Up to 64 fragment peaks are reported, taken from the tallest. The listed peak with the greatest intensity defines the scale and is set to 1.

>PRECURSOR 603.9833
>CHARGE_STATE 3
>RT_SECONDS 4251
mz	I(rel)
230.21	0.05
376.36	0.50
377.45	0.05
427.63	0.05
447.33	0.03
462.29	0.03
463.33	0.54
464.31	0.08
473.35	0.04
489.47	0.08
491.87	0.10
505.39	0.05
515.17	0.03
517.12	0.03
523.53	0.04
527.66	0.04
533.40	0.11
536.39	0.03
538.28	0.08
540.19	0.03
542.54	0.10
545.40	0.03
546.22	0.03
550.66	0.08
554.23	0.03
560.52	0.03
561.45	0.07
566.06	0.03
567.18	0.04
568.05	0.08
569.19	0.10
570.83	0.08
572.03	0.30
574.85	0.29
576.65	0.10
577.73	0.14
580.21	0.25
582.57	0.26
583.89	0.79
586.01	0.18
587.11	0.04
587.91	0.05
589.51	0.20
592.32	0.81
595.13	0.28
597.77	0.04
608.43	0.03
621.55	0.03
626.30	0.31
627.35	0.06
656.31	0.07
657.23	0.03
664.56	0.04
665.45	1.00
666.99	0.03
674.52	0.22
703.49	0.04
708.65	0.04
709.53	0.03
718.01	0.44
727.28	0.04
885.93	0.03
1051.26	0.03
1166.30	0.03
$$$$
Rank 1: [+229.1629]-AIM[+15.9949]YEETTYSK[+229.1629]
Posterior probability: 90%
Modifications: a TMT 6/10/11-plex tag on the N-terminus, oxidation on M3 and a TMT 6/10/11-plex tag on K11
Calculated monoisotopic mass: 1808.9272 Da
Precursor error: +0.5 ppm
Explained intensity: 49%
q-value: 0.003
From protein: DNA mismatch repair protein Msh6 (MSH6, P52701)
Location: 842-852
Organism: Homo sapiens
Neutral mass: 1808.928 Da
Residues whose order the peaks leave open: A1-M3, Y4-E6
Labelled peaks:
  376.36 y1
  463.33 y2
  626.30 y3
  561.45 b3
  491.87 b6²⁺
  542.54 b7²⁺
  674.52 b9²⁺
  718.01 b10²⁺
  608.43 y3-H2O
  583.89 b8-H2O²⁺
  665.45 b9-H2O²⁺
  533.40 a3 or b7-H2O²⁺
  377.45 y1 13C
  464.31 y2 13C
  627.35 y3 13C

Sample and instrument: The biological material was derived from Homo sapiens. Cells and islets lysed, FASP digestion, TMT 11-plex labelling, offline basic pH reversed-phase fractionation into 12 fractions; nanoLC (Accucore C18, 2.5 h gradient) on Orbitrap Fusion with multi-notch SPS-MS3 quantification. Sample conditions: run type: fraction series; material: hiPSC-derived pancreatic endocrine cells and adult pancreatic islets (mixed in TMT pool); extract: basic pH reversed-phase peptide fraction. Proteins were proteolysed with trypsin. The instrument was Orbitrap Fusion, and the fragmentation method was CID. Low-resolution MS/MS; allow 0.5 m/z on fragment masses.